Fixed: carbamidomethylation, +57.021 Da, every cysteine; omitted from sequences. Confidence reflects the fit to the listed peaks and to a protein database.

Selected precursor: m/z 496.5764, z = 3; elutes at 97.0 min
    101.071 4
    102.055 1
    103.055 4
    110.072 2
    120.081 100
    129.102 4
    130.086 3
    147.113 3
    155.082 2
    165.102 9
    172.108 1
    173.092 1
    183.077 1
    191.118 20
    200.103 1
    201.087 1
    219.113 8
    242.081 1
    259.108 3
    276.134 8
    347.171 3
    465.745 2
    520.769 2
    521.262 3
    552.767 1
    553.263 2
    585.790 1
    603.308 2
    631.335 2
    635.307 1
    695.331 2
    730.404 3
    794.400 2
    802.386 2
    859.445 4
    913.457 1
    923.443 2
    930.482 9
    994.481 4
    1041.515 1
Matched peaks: 147.11 (y1), 695.33 (y5), 794.40 (y6), 923.44 (y7), 994.48 (y8), 635.31 (y10^2), 219.11 (b2), 129.10 (y1-H2O), 130.09 (y1-NH3), 631.34 (y5-CH4SO), 730.40 (y6-CH4SO), 859.45 (y7-CH4SO), 930.48 (y8-CH4SO), 552.77 (y9-H2O^2), 553.26 (y9-NH3^2), 603.31 (y10-CH4SO^2), 191.12 (a2), 172.11 (internal QA-CO), 173.09 (internal AE-CO), 183.08 (internal AE-H2O), 200.10 (internal QA), 201.09 (internal AE), 276.13 (internal FQ), 347.17 (internal AFQ), 101.07 (imm. Q), 102.06 (imm. E), 120.08 (imm. F)
Match: FAFQAEVNRMM[Oxidation]K - tentative; alternatively FAFQAEVNRM[Oxidation]MK - tentative
The doubt is over which residue is modified.
Organism: Mus musculus
Observed mass: 1486.707 Da

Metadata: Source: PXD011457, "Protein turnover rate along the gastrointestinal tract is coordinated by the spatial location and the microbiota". Species of origin: Mus musculus. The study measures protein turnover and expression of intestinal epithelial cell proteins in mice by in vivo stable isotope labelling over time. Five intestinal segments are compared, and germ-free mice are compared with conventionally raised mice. The sample: fraction: SAX fraction pH 11. The protease here was trypsin. Fragmented by HCD.